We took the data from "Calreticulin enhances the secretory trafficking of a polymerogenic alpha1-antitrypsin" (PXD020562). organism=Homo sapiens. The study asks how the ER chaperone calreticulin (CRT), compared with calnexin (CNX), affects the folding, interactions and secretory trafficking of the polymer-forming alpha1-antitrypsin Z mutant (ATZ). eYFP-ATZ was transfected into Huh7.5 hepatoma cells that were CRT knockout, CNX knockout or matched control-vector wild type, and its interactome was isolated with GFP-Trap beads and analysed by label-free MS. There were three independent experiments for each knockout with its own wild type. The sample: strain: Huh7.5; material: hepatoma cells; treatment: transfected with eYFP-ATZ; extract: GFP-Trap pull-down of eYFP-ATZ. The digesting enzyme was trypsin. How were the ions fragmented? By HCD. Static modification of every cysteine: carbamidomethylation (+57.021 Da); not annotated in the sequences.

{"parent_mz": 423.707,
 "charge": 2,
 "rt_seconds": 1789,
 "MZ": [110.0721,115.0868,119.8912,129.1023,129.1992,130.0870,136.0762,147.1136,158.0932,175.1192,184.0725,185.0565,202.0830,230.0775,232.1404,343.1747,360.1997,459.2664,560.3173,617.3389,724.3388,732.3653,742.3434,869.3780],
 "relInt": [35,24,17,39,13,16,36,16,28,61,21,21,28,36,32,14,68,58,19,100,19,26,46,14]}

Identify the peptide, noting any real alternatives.
1. NDGTVQGR: almost certain, 99%

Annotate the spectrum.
{"y1": 175.1192, "y2": 232.1404, "y3": 360.1997, "y4": 459.2664, "y5": 560.3173, "y6": 617.3389, "y7": 732.3653, "b2": 230.0775, "y1-NH3": 158.0932, "y3-NH3": 343.1747, "a2": 202.0830}